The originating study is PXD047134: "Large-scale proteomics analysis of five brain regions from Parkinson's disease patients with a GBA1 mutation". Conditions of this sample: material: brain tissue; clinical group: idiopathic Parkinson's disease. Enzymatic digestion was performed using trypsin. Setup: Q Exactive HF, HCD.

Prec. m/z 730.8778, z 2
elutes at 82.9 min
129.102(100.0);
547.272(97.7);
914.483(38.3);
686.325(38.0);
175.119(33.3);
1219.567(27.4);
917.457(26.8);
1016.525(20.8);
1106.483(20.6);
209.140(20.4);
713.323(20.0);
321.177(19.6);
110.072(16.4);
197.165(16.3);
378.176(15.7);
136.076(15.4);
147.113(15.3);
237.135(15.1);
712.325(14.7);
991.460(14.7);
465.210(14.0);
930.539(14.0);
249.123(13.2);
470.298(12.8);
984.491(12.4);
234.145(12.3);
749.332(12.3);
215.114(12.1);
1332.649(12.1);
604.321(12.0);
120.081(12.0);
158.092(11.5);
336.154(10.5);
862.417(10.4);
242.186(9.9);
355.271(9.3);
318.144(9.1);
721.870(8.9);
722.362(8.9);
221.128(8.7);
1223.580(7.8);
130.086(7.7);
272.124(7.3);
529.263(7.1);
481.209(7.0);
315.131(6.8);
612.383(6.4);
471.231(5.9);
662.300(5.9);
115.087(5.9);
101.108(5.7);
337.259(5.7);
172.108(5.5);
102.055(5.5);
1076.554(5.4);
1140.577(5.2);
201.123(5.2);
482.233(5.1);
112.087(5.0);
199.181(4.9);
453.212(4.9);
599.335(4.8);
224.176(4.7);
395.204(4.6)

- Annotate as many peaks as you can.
  147.113 = y1 +K, 234.145 = y2 +S, 321.177 = y3 +S, 547.272 = y5 +PE, 662.300 = y6 +D, 749.332 = y7 +S, 862.417 = y8 +L, 991.460 = y9 +E, 1106.483 = y10 +D, 1219.567 = y11 +L, 1332.649 = y12 +L, 242.186 = b2 +KL, 355.271 = b3 +L, 470.298 = b4 +D, 599.335 = b5 +E, 914.483 = b8 +LSD, 1140.577 = b10 +PE, 129.102 = y1-H2O, 130.086 = y1-NH3, 529.263 = y5-H2O, 224.176 = b2-H2O, 337.259 = b3-H2O, 101.108 = a1, 721.870 = precursor-H2O++, 722.362 = precursor-NH3++, 102.055 = imm E

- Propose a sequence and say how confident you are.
  KLLDELSDPESSK 0.99

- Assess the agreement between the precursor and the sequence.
  The error is +0.3 ppm, given a calculated m/z of 730.8776.

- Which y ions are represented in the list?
  y1, y2, y3, y5, y6, y7, y8, y9, y10, y11 and y12.